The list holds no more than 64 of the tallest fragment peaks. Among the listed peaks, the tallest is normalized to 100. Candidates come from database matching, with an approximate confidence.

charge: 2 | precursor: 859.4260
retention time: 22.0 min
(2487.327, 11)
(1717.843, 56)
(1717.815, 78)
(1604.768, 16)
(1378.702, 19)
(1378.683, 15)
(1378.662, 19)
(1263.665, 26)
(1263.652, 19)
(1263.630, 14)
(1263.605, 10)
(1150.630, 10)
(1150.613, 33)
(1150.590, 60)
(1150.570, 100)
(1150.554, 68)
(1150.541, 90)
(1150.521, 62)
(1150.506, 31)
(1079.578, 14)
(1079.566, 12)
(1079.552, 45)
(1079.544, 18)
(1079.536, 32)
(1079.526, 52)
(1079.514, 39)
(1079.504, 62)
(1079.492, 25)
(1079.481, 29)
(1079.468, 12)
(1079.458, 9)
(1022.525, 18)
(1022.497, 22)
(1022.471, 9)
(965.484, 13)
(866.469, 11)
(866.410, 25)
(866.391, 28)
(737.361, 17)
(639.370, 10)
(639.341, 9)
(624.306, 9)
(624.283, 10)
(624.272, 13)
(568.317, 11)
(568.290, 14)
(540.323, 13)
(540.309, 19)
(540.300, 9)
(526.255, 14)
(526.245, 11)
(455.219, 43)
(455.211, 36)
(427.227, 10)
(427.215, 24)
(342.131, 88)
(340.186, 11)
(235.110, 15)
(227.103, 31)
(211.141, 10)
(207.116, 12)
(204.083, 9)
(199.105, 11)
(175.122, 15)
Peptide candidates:
#1 LPEDIAGGVEIYNGDR - 0.99
Modifications: none | Elemental formula: C74H116N20O27 | Precursor mass error: +3.2 ppm | Matched intensity: 30% | Backbone bonds with an ion: 12 of 15 | Neutral mass: 1716.837 Da
Peak assignments:
342.131 → int. PED
1150.554 → y11
1717.843 → precursor
1079.514 → y10
455.211 → b4
866.391 → y7
1022.497 → y9
1378.662 → y13
737.361 → y6
1604.768 → y15
175.122 → y1
568.290 → b5
526.255 → int. PEDIA
1263.630 → y12
624.272 → y5
965.484 → y8
340.186 → b3
211.141 → b2
540.300 → a5
639.341 → b6

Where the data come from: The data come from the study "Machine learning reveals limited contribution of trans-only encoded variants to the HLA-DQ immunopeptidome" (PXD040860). Species: Homo sapiens. Recorded for this sample: run type: fraction series; strain: IHW09090; material: HLA-homozygous B lymphoblastoid cells; medium: RPMI with 15% fetal bovine serum and sodium pyruvate; extract: HLA-DQ-bound peptides (SPVL3 antibody affinity eluate); fraction: RP-HPLC fraction 21. Proteolytic digestion was not part of the sample preparation. The mass spectrometer was TripleTOF 5600.